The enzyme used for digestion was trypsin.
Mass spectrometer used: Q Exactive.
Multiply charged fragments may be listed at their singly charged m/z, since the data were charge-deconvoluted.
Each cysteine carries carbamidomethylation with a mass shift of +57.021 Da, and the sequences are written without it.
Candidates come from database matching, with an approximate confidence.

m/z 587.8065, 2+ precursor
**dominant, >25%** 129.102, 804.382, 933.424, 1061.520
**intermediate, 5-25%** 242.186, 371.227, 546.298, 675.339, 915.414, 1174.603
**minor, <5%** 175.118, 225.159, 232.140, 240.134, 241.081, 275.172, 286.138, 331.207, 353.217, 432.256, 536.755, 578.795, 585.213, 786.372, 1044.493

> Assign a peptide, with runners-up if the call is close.
1. LKEEENTVGR | 0.99

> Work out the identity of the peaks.
175.118 is y1; 232.140 is y2; 331.207 is y3; 432.256 is y4; 546.298 is y5; 675.339 is y6; 804.382 is y7; 933.424 is y8; 1061.520 is y9; 242.186 is b2; 371.227 is b3; 786.372 is y7-H2O; 915.414 is y8-H2O; 1044.493 is y9-NH3; 225.159 is b2-NH3; 353.217 is b3-H2O; 578.795 is parent-H2O++; 1174.603 is parent

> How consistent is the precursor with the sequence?
The m/z should be 587.8068 in theory, so the error is -0.4 ppm.